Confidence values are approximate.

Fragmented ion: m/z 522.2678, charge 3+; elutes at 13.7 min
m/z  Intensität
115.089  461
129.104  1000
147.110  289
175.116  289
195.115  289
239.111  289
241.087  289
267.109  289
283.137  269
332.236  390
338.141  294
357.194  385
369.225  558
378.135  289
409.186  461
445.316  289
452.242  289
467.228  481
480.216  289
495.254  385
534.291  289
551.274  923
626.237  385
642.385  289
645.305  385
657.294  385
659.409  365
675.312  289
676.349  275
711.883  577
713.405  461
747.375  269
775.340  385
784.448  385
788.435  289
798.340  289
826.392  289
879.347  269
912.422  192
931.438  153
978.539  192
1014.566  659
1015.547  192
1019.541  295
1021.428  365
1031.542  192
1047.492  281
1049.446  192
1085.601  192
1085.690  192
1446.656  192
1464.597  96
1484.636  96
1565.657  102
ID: AAAEHAPEEDVLKGK - very strong, 99%
Mods: none | Formula: C67H109N19O24 | Precursor mass error: -4.9 ppm | Observed mass: 1563.782 Da | Residues whose order the peaks leave open: E4-H5, P7-E9, K13-K15
Labelled peaks:
115.089	a2
129.104	y1-H2O
332.236	y3
409.186	int AAEH
445.316	y4
480.216	b5
534.291	y10-H2O^2
642.385	y6-NH3
659.409	y6
676.349	y12^2
747.375	y14^2
1014.566	y9
1021.428	b10
1085.601	y10

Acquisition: Species sampled: Cyprinus carpio. Experimental condition: material: skin mucus; treatment: Ichthyophthirius multifiliis exposure by cohabitation; time: 9 days post-exposure; group: exposed 9 days. The protease used was trypsin. Acquisition was done on TripleTOF 5600.